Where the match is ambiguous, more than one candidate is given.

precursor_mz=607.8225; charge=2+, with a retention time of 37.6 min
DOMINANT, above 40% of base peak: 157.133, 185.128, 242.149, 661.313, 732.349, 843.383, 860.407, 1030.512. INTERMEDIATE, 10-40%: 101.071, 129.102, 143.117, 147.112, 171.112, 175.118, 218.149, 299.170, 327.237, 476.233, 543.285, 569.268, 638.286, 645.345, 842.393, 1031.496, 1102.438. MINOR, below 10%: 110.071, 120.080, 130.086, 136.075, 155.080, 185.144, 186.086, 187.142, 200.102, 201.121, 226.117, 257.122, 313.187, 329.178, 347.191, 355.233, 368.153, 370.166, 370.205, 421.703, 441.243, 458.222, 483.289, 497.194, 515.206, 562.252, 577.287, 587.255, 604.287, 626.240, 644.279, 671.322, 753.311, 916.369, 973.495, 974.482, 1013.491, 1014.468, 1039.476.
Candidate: AIGLQAGQEEAK
Assignment confidence: 99%
Mods: none
Monoisotopic mass: 1213.6303 Da
Precursor mass error: +0.1 ppm
Intensity explained: 79%
Bonds covered: 10 of 11
Measured neutral mass: 1213.630 Da
Residues the ladder does not order: A1-I2
Peak labels: 101.071 immonium Q; 129.102 y1-18; 130.086 y1-17; 143.117 IG-28 internal; 147.112 y1; 157.133 a2; 171.112 IG internal; 185.128 b2; 186.086 GQ internal; 200.102 QA internal; 201.121 y2-17; 218.149 y2; 242.149 b3; 257.122 QAG internal; 299.170 GLQ internal; 313.187 LQA internal; 327.237 a4; 329.178 y3-18; 347.191 y3; 355.233 b4; 370.205 GLQA internal; 421.703 y8-18^2+; 458.222 y4-18; 476.233 y4; 483.289 b5; 604.287 y5; 644.279 y6-17; 661.313 y6; 732.349 y7; 842.393 y8-18; 843.383 y8-17; 860.407 y8; 973.495 y9; 1013.491 y10-17; 1030.512 y10

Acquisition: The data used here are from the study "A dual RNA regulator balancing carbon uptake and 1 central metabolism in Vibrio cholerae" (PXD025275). Species of origin: Vibrio cholerae O1 biovar El Tor str. N16961. Conditions of this sample: material: cell lysate immunoprecipitate; genotype: wild type with SPA-tagged vcdP over-expression plasmid; treatment: anti-FLAG pull-down; medium: LB; time: mid-log phase. Protease for the digest: trypsin. Peptides were fragmented with HCD and the spectra were recorded on Q Exactive Plus.